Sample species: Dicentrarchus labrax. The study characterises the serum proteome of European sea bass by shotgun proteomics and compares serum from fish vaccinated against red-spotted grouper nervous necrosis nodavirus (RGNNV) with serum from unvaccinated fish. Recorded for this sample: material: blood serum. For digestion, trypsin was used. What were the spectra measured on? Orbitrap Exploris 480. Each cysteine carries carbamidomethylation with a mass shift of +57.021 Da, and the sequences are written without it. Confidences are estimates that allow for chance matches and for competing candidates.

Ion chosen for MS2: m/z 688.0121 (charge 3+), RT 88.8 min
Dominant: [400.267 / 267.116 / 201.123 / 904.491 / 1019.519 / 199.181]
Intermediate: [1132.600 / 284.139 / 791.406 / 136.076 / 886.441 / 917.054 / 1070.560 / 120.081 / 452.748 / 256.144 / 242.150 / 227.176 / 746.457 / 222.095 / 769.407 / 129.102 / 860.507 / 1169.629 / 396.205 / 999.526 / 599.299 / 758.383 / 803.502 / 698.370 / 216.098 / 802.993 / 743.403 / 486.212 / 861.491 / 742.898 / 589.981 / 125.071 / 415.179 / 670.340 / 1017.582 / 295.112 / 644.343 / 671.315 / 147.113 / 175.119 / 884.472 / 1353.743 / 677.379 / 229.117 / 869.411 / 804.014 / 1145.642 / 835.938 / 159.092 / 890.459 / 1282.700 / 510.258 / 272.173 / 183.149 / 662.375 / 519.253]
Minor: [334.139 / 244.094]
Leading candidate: MYPWMALVAIQNEDPRK 99%
Mods: none
Formula: C93H144N24O25S2
Monoisotopic mass: 2061.0176 Da
Intensity explained: 40%
Backbone bonds with an ion: 13 of 16
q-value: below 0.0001
From protein: C3/C5 convertase (LOC127363596, A0A8C4EH92)
Location: 498-514
Organism: Dicentrarchus labrax
Order not fixed by the main ion series: M1-Y2, E13-D14, P15-R16
Ions assigned: y3 = 400.267, a2 = 267.116, imm Y = 136.076, y7 = 886.441, y9 = 1070.560, y1-H2O = 129.102, y10 = 1169.629, y8 = 999.526, internal PWMAL = 599.299, y6 = 758.383, internal PWMALV = 698.370, y13^2+i = 743.403, y13^2 = 742.898, y15^3 = 589.981, internal PWM = 415.179, b2 = 295.112, y5 = 644.343, y1 = 147.113, y15^2 = 884.472, y12 = 1353.743, y12^2 = 677.379, y7-NH3 = 869.411, y14^2 = 835.938, imm W = 159.092, y11 = 1282.700